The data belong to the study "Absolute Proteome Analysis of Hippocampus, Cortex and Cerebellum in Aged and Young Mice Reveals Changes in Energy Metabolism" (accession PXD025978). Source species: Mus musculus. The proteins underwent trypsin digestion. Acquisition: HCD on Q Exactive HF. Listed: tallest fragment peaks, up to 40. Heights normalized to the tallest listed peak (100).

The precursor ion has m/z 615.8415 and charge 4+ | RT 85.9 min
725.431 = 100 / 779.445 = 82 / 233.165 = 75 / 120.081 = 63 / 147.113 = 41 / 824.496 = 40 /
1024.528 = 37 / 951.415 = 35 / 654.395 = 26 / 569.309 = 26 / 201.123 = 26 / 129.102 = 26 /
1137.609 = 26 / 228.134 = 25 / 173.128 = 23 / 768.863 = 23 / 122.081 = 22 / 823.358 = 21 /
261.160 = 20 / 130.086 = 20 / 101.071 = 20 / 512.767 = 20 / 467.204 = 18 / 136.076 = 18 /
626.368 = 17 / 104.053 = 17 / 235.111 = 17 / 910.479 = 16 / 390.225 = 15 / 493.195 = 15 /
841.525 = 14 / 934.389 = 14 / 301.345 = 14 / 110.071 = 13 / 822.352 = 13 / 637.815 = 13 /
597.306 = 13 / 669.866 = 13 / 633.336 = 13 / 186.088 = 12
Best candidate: VGDRILAVNGQSIINMPHADIVK (confidence 0.90)
Mods: none | Molecular formula: C107H182N32O32S | Mass error: +2.0 ppm | Matched intensity: 59% | Bond coverage: 9 of 22 | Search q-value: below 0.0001 | Precursor neutral mass: 2459.337 Da | Order not shown by the fragments: V1-L6, N9-I13, H18-V22
Assigned peaks:
725.431 = 100 [b7] / 779.445 = 82 [y7] / 233.165 = 75 [?] / 120.081 = 63 [?] / 147.113 = 41 [y1] / 824.496 = 40 [b8] /
1024.528 = 37 [y9] / 951.415 = 35 [?] / 654.395 = 26 [b6] / 569.309 = 26 [y10^2+] / 201.123 = 26 [int(SI)] / 129.102 = 26 [a2] /
1137.609 = 26 [y10] / 228.134 = 25 [y6^3+] / 173.128 = 23 [int(SI-28)] / 768.863 = 23 [?] / 122.081 = 22 [?] / 823.358 = 21 [?] /
261.160 = 20 [?] / 130.086 = 20 [y1-17] / 101.071 = 20 [imm(Q)] / 512.767 = 20 [y9^2+] / 467.204 = 18 [?] / 136.076 = 18 [?] /
626.368 = 17 [?] / 104.053 = 17 [imm(M)] / 235.111 = 17 [?] / 910.479 = 16 [y8] / 390.225 = 15 [y7^2+] / 493.195 = 15 [?] /
841.525 = 14 [?] / 934.389 = 14 [?] / 301.345 = 14 [?] / 110.071 = 13 [imm(H)] / 822.352 = 13 [?] / 637.815 = 13 [?] /
597.306 = 13 [?] / 669.866 = 13 [?] / 633.336 = 13 [int(PHADIV)] / 186.088 = 12 [int(GQ)]